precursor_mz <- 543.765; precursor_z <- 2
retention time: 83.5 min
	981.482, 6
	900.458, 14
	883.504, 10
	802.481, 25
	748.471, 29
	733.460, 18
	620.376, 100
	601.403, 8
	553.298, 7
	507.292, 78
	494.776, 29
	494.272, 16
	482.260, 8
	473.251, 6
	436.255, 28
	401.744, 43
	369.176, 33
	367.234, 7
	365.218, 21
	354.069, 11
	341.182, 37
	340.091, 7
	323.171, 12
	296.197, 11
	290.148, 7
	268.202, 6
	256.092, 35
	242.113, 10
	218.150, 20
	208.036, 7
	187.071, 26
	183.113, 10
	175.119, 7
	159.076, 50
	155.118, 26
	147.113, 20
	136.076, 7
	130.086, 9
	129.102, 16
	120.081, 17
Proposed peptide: DAS(ph)LLAAFAK [99%]
Mods: phosphorylation on S3
Molecular formula: C46H76N11O17P
Calculated mass: 1085.5158 Da
Cleavages seen: 8 of 9
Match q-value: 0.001
Protein's organism: Pseudomonas aeruginosa
Order not shown by the fragments: D1-A2
Fragment matches: imm(F) = 120.081 | y1-H2O = 129.102 | y1-NH3 = 130.086 | y1 = 147.113 | a2 = 159.076 | b2 = 187.071 | y2 = 218.150 | b3-H3PO4 = 256.092 | int. AAF = 290.148 | b3 = 354.069 | y3 = 365.218 | y7²⁺ = 367.234 | b4-H3PO4 = 369.176 | y8-H3PO4²⁺ = 401.744 | y4 = 436.255 | b5-H3PO4 = 482.260 | p-H3PO4²⁺ = 494.776 | y5 = 507.292 | b6-H3PO4 = 553.298 | y6 = 620.376 | y7 = 733.460 | y8-H3PO4 = 802.481 | y8 = 900.458

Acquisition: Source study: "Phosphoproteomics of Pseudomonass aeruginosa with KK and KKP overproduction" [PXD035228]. The biological source of the sample is Pseudomonas aeruginosa PAO1. The sample: strain: PAO1; genotype: overexpression of pfkA-pfkB-pfpC (KKP) from pHERD20T; treatment: L-arabinose induction; medium: LB with ampicillin. Cleaved with trypsin. Instrument used: Q Exactive HF. Fragmentation used: HCD.